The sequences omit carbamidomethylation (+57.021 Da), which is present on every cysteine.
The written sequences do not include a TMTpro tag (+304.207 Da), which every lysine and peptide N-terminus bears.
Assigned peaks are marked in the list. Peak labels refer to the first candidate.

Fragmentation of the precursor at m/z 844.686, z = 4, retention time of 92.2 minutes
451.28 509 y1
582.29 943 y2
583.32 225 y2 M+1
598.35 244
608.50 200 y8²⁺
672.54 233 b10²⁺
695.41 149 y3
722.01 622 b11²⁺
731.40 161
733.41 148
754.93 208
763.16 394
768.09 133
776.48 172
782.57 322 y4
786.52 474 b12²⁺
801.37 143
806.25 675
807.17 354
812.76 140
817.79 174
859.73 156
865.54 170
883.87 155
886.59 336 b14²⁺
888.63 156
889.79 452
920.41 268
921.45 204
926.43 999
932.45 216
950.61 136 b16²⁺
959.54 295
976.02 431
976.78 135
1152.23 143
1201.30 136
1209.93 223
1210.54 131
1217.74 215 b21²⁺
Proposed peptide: FEALAAHDALVELSGAM[Oxidation]NTTACSLMK
Assignment confidence: 90%
Molecular formula: C133[13C]14H241N33[15N]4O46S3 | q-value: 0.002 | Protein: Fumarate hydratase, mitochondrial (FH, P07954) | Taxon: Homo sapiens | Observed mass: 3374.715 Da | Residues the ladder does not order: F1-L10, L13-S14, G15-A16, M17-N18, T19-A21

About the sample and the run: Taxon: Homo sapiens. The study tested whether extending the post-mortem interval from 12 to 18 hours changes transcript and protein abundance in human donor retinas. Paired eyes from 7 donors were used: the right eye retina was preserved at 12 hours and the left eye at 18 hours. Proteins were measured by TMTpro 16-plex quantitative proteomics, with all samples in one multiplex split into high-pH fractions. Sample conditions: material: retina (macular punch inferior to fovea); mixed in multiplex: post-mortem interval 12 h and 18 h, 7 donors; fraction: high pH fraction 31% acetonitrile. The digest was prepared with trypsin. Setup: Orbitrap Eclipse, CID. The fragment scans are low resolution (about ±0.5 m/z).